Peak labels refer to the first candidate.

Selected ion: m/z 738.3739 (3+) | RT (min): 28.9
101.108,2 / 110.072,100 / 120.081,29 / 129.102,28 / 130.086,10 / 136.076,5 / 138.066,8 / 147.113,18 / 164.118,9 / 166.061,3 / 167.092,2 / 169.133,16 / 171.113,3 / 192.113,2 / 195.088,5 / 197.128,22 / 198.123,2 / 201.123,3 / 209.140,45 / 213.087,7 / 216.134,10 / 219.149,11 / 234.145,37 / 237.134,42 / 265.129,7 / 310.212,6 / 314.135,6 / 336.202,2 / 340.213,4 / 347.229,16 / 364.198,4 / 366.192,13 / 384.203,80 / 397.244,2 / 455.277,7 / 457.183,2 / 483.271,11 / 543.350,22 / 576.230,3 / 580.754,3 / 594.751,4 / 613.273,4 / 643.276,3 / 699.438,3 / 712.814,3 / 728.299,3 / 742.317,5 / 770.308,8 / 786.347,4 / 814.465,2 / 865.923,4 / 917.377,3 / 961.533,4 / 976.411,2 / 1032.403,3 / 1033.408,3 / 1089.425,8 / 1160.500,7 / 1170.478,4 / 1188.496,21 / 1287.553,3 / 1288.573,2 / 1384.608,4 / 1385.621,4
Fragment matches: 147.113: y1 +K; 234.145: y2 +S; 347.229: y3 +I; 543.350: y5 +PV; 699.438: y7 +GV; 814.465: y8 +D; 961.533: y9 +F; 865.923: y16++; 384.203: b3 +FVH; 483.271: b4 +V; 786.347: b14++; 129.102: y1-H2O; 130.086: y1-NH3; 216.134: y2-H2O; 366.192: b3-H2O; 219.149: a2; 455.277: a4; 167.092: internal GH-CO; 169.133: internal VP-CO; 195.088: internal GH; 197.128: internal VP; 201.123: internal IS; 209.140: internal VH-CO; 213.087: internal PD; 237.134: internal VH; 310.212: internal PVI; 314.135: internal PDT; 336.202: internal VHV; 397.244: internal PVIS; 457.183: internal FDGH; 576.230: internal PDTFD; 101.108: immonium K; 110.072: immonium H; 120.081: immonium F
Assignment: FVHVPDTFDGHFDGVPVISK
Assignment confidence: almost certain, 99%
Modifications: none
Chemical formula: C104H149N25O29
Calculated mass: 2212.0953 Da
Mass error: +2.1 ppm
Share of listed intensity explained: 80%
Cleavages seen: 10 of 19
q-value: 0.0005
From protein: Inter-alpha-trypsin inhibitor heavy chain 2 (ITIH2, F7DAF6)
Organism: Equus caballus
Neutral mass: 2212.100 Da
Residues the ladder does not order: F1-H3, P5-H11, P16-V17

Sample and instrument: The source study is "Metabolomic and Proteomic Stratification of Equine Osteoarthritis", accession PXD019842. The biological source of the sample is Equus caballus. Experimental condition: material: synovial fluid; extract: ProteoMiner depleted. Digestion was done with trypsin. Analysis was carried out on Q Exactive.